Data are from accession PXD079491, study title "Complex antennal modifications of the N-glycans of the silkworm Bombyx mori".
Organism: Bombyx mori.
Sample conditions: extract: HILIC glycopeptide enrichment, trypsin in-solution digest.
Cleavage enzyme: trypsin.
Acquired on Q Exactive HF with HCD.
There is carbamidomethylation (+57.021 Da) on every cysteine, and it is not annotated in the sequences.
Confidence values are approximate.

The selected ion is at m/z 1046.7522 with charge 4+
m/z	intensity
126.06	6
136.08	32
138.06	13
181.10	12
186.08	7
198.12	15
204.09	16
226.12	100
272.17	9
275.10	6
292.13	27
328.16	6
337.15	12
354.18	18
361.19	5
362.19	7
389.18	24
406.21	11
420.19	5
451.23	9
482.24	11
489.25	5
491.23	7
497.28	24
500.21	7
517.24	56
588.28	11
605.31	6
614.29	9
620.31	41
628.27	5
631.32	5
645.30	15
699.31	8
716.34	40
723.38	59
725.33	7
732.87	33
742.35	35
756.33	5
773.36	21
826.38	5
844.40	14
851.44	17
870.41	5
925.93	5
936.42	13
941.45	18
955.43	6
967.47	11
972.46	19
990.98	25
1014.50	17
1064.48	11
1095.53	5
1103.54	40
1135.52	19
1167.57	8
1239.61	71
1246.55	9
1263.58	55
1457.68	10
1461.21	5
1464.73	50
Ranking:
#1 YQPQQQYQAQPQYQAQPQPQYQPQPQYQPEPQPR (0.99)
PTMs: none | Monoisotopic mass: 4182.9573 Da | Bonds covered: 19 of 33 | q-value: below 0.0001 | From protein: Putative cuticle protein (BmorCPR10, C0H6K1) | Location: 176-209 | Taxon: Bombyx mori | Measured neutral mass: 4182.980 Da | Order taken from the database: Y1-Q2, P11-A15, P17-Q18, P19-Q22, P23-Q24, P25-Q26, P29-E30, P31-Q32, P33-R34
Marked peaks:
126.06	6	none
136.08	32	imm(Y)
138.06	13	none
181.10	12	none
186.08	7	none
198.12	15	QP-CO internal
204.09	16	none
226.12	100	QP internal
272.17	9	y2
275.10	6	b2-NH3
292.13	27	b2
328.16	6	QAQ internal
337.15	12	none
354.18	18	QPQ internal
361.19	5	a3
362.19	7	y6^2
389.18	24	b3
406.21	11	none
420.19	5	QQY internal
451.23	9	QPQP internal
482.24	11	QPQQ internal
489.25	5	a4
491.23	7	QYQA internal
497.28	24	y4
500.21	7	b4-NH3
517.24	56	b4
588.28	11	PQYQA internal
605.31	6	none
614.29	9	PQPQY internal
620.31	41	y10^2
628.27	5	b5-NH3
631.32	5	none
645.30	15	b5
699.31	8	none
716.34	40	PQYQAQ internal
723.38	59	y6
725.33	7	none
732.87	33	y12^2
742.35	35	PQPQYQ internal
756.33	5	b6-NH3
773.36	21	b6
826.38	5	none
844.40	14	none
851.44	17	y7
870.41	5	none
925.93	5	none
936.42	13	b7
941.45	18	none
955.43	6	none
967.47	11	none
972.46	19	none
990.98	25	y16^2
1014.50	17	y8
1064.48	11	b8
1095.53	5	none
1103.54	40	y18^2
1135.52	19	b9
1167.57	8	y19^2
1239.61	71	y10
1246.55	9	b10-NH3
1263.58	55	b10
1457.68	10	none
1461.21	5	y24^2
1464.73	50	y12